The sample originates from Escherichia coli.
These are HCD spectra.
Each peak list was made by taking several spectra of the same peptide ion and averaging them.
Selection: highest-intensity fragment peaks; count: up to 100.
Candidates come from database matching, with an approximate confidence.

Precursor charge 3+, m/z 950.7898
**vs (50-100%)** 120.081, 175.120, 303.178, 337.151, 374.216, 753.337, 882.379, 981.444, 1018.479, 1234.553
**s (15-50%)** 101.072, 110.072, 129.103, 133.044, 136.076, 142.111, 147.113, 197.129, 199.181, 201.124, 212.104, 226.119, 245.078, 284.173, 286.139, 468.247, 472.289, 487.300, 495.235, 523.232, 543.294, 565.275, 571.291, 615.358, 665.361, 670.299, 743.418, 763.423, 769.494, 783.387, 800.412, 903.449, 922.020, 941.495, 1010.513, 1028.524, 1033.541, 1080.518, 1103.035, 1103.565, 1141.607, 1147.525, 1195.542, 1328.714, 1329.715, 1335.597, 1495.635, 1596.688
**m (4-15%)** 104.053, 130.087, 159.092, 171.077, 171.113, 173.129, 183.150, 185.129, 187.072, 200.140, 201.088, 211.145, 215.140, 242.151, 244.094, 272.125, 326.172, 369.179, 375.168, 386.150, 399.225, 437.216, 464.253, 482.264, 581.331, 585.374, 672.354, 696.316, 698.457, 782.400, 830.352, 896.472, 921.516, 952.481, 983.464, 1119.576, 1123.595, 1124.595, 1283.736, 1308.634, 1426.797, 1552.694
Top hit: QPQWFILDLLTC[Carbamidomethyl]TSEDC[Carbamidomethyl]QQLAQR
Estimated confidence: 99%
Elemental formula: C123H192N34O40S2; Share of listed intensity explained: 49%; Cleavages seen: 17 of 22; Stretches of unproven order: Q1-P2, Q3-I6, L7-D8
Fragment matches:
* 175.120 = y1
* 303.178 = y2
* 374.216 = y3
* 487.300 = y4
* 615.358 = y5
* 743.418 = y6
* 903.449 = y7
* 1018.479 = y8
* 1147.525 = y9
* 1234.553 = y10
* 1335.597 = y11
* 1495.635 = y12
* 1596.688 = y13
* 226.119 = b2
* 800.412 = b6
* 1028.524 = b8
* 1141.607 = b9
* 337.151 = b3-17
* 523.232 = b4-17
* 670.299 = b5-17
* 782.400 = b6-18
* 783.387 = b6-17
* 896.472 = b7-17
* 1010.513 = b8-18
* 1123.595 = b9-18
* 101.072 = a1
* 185.129 = int. LA
* 197.129 = int. LT-18
* 215.140 = int. LT
* 242.151 = int. QL
* 245.078 = int. ED
* 375.168 = int. LTC[Carbamidomethyl]
* 672.354 = int. PQWFI
* 120.081 = imm. F
* 133.044 = imm. C(cam)
* 159.092 = imm. W
* 1124.595 = b9-18+i